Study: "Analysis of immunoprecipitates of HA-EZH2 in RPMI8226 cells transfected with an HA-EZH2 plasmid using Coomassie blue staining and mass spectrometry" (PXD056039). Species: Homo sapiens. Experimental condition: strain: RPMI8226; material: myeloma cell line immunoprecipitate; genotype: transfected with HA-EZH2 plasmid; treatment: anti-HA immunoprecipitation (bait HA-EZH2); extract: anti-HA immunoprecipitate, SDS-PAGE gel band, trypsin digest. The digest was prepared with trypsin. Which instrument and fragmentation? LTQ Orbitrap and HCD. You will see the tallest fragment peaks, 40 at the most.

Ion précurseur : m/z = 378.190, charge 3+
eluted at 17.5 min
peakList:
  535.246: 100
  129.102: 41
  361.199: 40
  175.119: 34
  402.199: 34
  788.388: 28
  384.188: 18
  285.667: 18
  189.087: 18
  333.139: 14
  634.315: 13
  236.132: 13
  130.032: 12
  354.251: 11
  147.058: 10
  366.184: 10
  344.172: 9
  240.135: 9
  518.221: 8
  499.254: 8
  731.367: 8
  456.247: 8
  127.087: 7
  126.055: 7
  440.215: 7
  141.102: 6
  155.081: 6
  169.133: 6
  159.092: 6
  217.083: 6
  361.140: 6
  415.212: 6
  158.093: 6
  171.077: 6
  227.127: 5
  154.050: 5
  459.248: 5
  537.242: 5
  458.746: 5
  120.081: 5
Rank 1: SEKGPVC[+71.0371]WR (highly likely)
PTMs: propionamide on C7; Molecular formula: C49H77N15O14S; Intensity explained: 65%; Neutral mass: 1131.548 Da; Order not shown by the fragments: S1-E2
Peaks accounted for: 175.119 y1 | 361.199 y2 | 535.246 y3 | 634.315 y4 | 731.367 y5 | 366.184 y5^2 | 788.388 y6 | 458.746 y7^2 | 217.083 b2 | 402.199 b4 | 499.254 b5 | 158.093 y1-NH3 | 344.172 y2-NH3 | 518.221 y3-NH3 | 384.188 b4-H2O | 189.087 a2 | 127.087 internal GP-CO | 155.081 internal GP | 159.092 imm(W) | 459.248 y7^2 M+1